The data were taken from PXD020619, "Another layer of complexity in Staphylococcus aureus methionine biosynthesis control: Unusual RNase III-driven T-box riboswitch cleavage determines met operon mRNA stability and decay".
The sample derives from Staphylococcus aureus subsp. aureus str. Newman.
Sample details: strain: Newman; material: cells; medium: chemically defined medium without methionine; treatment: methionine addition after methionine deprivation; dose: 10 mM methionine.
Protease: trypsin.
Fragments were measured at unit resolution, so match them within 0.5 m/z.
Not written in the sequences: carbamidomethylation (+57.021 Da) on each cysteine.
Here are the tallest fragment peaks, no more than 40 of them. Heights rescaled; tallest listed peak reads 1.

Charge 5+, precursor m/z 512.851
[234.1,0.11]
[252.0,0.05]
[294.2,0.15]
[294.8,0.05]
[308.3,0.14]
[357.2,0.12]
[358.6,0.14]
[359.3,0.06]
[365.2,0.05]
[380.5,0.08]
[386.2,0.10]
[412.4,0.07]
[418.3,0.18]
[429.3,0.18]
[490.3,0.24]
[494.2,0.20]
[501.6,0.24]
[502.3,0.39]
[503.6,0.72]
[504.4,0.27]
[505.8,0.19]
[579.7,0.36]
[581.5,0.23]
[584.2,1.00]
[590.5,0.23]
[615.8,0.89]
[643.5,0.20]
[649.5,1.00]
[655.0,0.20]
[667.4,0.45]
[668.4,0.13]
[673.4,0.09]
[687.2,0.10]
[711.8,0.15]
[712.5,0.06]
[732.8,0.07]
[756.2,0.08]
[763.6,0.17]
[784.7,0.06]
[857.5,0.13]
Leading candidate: GGIHHITGVEHNEEGK[Label:13C(6)15N(2)]PSESASNR[Label:13C(6)15N(4)]
ID confidence: 0.99
Mods: a heavy SILAC label on K16 and a heavy SILAC label on R24
Calculated monoisotopic mass: 2559.2181 Da
Matched intensity: 45%
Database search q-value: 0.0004
Measured neutral mass: 2559.219 Da
Fragment annotation: y3 386.2, y6 673.4, y8 857.5, y8^2+ 429.3, y11^2+ 590.5, y12^2+ 655.0, y13^2+ 711.8, y17^3+ 615.8, y18^3+ 649.5, y19^3+ 687.2, y20^3+ 732.8, b4 365.2, b5 502.3, b5^2+ 252.0, b6^2+ 308.3, b10^2+ 501.6, b14^2+ 756.2, b15^2+ 784.7